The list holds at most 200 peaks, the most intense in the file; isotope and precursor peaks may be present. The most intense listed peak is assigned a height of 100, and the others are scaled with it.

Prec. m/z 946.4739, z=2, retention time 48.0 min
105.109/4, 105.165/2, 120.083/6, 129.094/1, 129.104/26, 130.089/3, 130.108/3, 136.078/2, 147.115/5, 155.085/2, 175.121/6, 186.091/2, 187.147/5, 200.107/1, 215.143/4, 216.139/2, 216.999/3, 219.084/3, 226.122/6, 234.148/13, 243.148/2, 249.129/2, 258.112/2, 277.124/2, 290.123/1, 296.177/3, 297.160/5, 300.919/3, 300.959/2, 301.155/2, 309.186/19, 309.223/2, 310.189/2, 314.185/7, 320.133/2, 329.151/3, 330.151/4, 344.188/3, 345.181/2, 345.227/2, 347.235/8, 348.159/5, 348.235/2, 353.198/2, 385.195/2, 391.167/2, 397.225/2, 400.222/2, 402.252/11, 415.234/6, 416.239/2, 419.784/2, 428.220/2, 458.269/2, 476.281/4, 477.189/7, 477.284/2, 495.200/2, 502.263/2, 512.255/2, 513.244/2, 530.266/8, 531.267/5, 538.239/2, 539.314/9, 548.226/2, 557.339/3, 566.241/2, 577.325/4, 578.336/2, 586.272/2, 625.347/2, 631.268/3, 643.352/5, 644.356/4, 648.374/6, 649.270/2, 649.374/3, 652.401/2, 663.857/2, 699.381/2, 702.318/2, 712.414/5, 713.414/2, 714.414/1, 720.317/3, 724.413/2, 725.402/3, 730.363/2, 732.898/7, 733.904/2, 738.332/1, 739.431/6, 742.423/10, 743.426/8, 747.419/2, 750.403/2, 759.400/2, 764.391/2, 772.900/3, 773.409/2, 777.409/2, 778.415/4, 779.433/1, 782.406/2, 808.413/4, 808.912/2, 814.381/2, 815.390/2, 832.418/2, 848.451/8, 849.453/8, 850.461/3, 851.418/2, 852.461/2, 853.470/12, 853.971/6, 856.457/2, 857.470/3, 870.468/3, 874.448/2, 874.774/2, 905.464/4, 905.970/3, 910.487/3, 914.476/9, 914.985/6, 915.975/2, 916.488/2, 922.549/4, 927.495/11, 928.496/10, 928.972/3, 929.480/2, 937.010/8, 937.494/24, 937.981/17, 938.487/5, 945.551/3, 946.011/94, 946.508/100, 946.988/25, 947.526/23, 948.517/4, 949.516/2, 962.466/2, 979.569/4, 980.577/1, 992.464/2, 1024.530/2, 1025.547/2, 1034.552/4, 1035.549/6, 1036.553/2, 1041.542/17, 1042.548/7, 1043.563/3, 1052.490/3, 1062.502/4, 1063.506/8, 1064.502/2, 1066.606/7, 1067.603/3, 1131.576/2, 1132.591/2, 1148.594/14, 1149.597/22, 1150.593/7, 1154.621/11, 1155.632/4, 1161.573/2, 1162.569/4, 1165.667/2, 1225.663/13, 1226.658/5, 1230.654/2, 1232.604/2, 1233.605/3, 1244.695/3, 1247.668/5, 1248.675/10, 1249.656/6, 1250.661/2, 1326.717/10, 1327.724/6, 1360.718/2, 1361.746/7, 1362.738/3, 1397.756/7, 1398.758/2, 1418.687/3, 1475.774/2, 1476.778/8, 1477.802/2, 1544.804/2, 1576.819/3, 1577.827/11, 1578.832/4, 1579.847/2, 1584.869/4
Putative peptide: EFAM(ox)ATALNGMSLHGGLR (99%)
PTMs: oxidation on M4
Elemental formula: C80H130N24O25S2
Bonds covered: 15 of 17
Source protein: Transketolase (tkt, A0A1D2K664)
Protein positions: 410-427
Protein's organism: Brochothrix thermosphacta
What each peak is: 120.083 Imm-F, 175.121 y1, 249.129 a2, 277.124 b2, 290.123 int. AM(ox)A, 320.133 int. M(ox)AT, 330.151 b3-H2O, 345.227 y3, 348.159 b3, 400.222 int. TALN, 402.252 y4, 477.189 b4-H2O, 495.200 b4, 538.239 a5, 539.314 y5, 548.226 b5-H2O, 566.241 b5, 649.270 b6-H2O, 652.401 y6, 663.857 y13^2, 699.381 y14^2, 720.317 b7-H2O, 738.332 b7, 739.431 y7, 764.391 y15-NH3^2, 772.900 y15^2, 808.413 y16^2, 808.912 y16^2 M+1, 851.418 b8, 852.461 y8-H2O, 870.468 y8, 914.476 prec-CH4SO^2, 914.985 prec-CH4SO^2 M+1, 927.495 y9, 928.496 y9 M+1, 1024.530 y10-NH3, 1041.542 y10, 1042.548 y10 M+1, 1154.621 y11, 1155.632 y11 M+1, 1225.663 y12, 1226.658 y12 M+1, 1326.717 y13, 1327.724 y13 M+1, 1397.756 y14, 1398.758 y14 M+1, 1544.804 y15
Likely also present: ANKTDLVNSVAEATELSK (2+, m/z 945.51): 147.115 y1, 186.091 b2, 234.148 y2, 314.185 b3, 347.235 y3, 415.234 b4, 476.281 y4, 530.266 b5, 577.325 y5, 643.352 b6, 742.423 b7, 777.409 y7, 848.451 y8, 1034.552 y10, 1148.594 y11, 1247.668 y12, 1475.774 y14

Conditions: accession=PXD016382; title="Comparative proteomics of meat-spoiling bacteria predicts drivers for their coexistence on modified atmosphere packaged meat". Sample conditions: material: bacterial cells; medium: meat simulation medium; time: exponential growth phase. Cleavage enzyme: trypsin. Acquisition: HCD on Q Exactive HF-X.